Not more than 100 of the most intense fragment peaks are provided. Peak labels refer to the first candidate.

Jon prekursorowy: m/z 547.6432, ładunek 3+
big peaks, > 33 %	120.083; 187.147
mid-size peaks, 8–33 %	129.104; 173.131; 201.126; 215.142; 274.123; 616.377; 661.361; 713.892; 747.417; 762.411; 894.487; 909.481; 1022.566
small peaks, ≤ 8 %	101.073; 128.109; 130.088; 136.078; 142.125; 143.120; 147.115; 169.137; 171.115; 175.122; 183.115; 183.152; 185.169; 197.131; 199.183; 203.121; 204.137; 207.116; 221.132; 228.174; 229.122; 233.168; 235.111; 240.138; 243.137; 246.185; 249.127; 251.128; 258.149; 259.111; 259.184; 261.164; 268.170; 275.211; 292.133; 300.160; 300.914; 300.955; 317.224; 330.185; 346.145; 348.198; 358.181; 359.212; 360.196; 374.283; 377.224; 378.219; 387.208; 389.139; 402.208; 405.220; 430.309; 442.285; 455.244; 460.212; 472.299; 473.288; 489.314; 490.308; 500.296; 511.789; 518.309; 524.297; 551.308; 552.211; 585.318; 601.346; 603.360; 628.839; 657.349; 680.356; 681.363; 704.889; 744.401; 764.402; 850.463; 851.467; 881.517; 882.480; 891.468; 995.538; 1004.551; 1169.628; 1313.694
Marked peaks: y1 147.12, y2 275.21, y3 374.28, y4 489.31, y6 661.36, y7 762.41, y8 909.48, y8^2 455.24, y9 1022.57, y9^2 511.79, y10 1169.63, y10^2 585.32, y11^2 628.84, y12 1313.69, y12^2 657.35, y13^2 713.89, b2 215.14, y1-H2O 129.10, y1-NH3 130.09, y7-H2O 744.40, y8-H2O 891.47, y9-H2O 1004.55, y13-H2O^2 704.89, b2-H2O 197.13, b6-H2O 601.35, a2 187.15, int. LG-CO 143.12, int. LG 171.12, int. SF-CO 207.12, int. FT-CO 221.13, int. VK 228.17, int. FL-CO 233.17, int. SF 235.11, int. LGS-H2O 240.14, int. FT 249.13, int. LGS 258.15, int. FL 261.16, int. GSF-H2O 274.12, int. GSF 292.13, int. TGDD 389.14, int. LGSF 405.22, immonium F 120.08
Proposed peptides:
- TILGSFLFTGDDVKK, almost certain
PTMs: none
Calculated monoisotopic mass: 1639.8821 Da
Mass error: +15.6 ppm
Matched intensity: 63%
Bonds covered: 12 of 14
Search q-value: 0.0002
Protein's organism: Brochothrix thermosphacta
Order not shown by the fragments: T1-I2, G10-D11
Likely interfering peptide: VTFMGELLGK, charge 2, m/z 547.81; its peaks: b2 201.13, y2 204.14, y3 317.22, b3 348.20, y4 430.31, y6 616.38, y7 747.42, y8 894.49, y9 995.54

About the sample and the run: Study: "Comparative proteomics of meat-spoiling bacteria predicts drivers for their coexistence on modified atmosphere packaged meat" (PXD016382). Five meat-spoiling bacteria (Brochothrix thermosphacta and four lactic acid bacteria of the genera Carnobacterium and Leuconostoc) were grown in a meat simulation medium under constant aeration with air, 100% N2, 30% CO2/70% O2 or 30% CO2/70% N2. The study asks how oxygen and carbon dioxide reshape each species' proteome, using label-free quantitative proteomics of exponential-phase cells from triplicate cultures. Peptides were generated by digestion with trypsin. Which instrument and fragmentation? Q Exactive HF-X and HCD.